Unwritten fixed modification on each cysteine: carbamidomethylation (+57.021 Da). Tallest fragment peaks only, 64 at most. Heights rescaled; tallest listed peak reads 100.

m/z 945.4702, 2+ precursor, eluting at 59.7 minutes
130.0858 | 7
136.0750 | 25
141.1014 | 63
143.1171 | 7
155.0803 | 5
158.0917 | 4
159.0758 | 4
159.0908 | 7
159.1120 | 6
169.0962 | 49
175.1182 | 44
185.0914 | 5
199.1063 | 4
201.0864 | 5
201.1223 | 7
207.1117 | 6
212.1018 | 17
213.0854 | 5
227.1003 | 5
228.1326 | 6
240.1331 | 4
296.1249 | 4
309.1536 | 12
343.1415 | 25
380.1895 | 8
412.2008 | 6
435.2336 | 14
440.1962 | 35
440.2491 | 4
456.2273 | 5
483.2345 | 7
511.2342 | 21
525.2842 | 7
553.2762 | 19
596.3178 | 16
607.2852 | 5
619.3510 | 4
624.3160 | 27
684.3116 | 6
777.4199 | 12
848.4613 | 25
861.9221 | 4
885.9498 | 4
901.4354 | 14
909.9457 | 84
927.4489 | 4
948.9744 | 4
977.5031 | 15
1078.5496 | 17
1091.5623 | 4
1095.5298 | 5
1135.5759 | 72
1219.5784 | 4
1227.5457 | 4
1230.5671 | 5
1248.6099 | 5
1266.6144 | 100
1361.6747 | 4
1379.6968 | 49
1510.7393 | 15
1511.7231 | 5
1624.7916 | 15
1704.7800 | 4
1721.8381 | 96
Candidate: APPNMIMGTEAGTMLTVR
Match probability: 99%
Modifications: none
Molecular formula: C79H136N22O25S3
Theoretical neutral mass: 1888.9209 Da
Matched intensity: 83%
Backbone bonds with an ion: 13 of 17
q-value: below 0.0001
Measured neutral mass: 1888.926 Da
Order not fixed by the main ion series: G12-T13, M14-V17
Assigned peaks: a2 (141.1014) | y1-NH3 (158.0917) | internal GT (159.0758) | b2 (169.0962) | y1 (175.1182) | internal EA (201.0864) | internal TV (201.1223) | internal PN (212.1018) | internal PPN (309.1536) | internal PNM (343.1415) | b4 (380.1895) | internal PPNM (440.1962) | internal PNMI (456.2273) | a5 (483.2345) | b5 (511.2342) | internal PPNMI (553.2762) | a6 (596.3178) | b6-NH3 (607.2852) | y5 (619.3510) | b6 (624.3160) | y7 (777.4199) | y8 (848.4613) | y17-NH3^2 (901.4354) | y17^2 (909.9457) | y9 (977.5031) | y10 (1078.5496) | y11 (1135.5759) | y12-H2O (1248.6099) | y12 (1266.6144) | y13-H2O (1361.6747) | y13 (1379.6968) | y14 (1510.7393) | y15 (1624.7916) | y16 (1721.8381)

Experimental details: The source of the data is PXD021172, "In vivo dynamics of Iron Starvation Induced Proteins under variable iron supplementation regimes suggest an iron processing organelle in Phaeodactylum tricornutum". The sample derives from Phaeodactylum tricornutum. Conditions of this sample: material: cells. Proteolytic enzyme: trypsin. Source instrument: Q Exactive Plus.